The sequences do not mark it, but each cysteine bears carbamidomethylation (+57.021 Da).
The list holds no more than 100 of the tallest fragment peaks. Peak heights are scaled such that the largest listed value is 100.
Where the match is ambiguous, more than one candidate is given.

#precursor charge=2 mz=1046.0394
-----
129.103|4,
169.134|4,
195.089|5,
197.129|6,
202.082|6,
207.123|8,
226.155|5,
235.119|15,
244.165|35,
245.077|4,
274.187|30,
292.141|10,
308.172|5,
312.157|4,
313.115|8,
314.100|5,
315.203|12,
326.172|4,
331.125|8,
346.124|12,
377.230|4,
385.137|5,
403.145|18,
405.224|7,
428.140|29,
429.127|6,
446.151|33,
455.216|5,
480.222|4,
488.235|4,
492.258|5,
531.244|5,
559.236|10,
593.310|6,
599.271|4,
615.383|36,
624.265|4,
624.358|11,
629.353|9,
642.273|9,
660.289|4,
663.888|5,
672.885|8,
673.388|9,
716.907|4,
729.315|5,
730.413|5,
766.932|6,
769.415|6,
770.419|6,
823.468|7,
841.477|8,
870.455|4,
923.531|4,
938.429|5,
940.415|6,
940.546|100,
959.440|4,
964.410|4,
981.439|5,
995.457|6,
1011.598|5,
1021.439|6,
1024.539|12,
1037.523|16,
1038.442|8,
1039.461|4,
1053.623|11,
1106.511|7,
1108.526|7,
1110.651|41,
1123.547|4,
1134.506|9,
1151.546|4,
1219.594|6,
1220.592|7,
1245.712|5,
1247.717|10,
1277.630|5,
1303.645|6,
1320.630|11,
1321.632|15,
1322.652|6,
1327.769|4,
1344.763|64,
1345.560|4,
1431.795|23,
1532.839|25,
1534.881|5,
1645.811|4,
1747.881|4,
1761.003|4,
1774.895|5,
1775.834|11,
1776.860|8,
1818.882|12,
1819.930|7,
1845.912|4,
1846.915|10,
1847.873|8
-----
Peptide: [+43.0058]-GTEDITSPHGIPLDLLDRV - confident, 99%
Elemental formula: C90H147N25O32
Monoisotopic mass: 2090.0644 Da
Explained intensity: 58%
Bond coverage: 13 of 18
From protein: RuvB-like 1 (RUVBL1, Q9Y265)
Observed mass: 2090.064 Da
Fragment assignments:
| m/z | ion |
|---|---|
| 940.546 | y8 |
| 1344.763 | y12 |
| 1110.651 | y10 |
| 615.383 | y5 |
| 446.151 | b4 |
| 274.187 | y2 |
| 428.140 | b4-H2O |
| 1532.839 | y14 |
| 1431.795 | y13 |
| 1037.523 | prec-NH3++ |
| 235.119 | internal-PH |
| 346.124 | internal-TED |
| 624.358 | y11++ |
| 1053.623 | y9 |
| 292.141 | internal-PHG |
| 1247.717 | y11 |
| 559.236 | b5 |
| 673.388 | y12++ iso1 |
| 642.273 | b6-H2O |
| 672.885 | y12++ |
| 313.115 | b3-H2O |
| 1038.442 | b10 |
| 207.123 | internal-PH-CO |
| 331.125 | b3 |
| 405.224 | internal-PHGI |
| 823.468 | y15++ |
| 202.082 | b2 |
| 766.932 | y14++ |
| 308.172 | internal-HGI |
| 730.413 | y6 |
| 195.089 | internal-HG |
| 531.244 | a5 |
| 326.172 | internal-PLD |
| 660.289 | b6 |
| 245.077 | internal-ED |

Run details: Sample species: Homo sapiens. The data were collected using HCD fragmentation.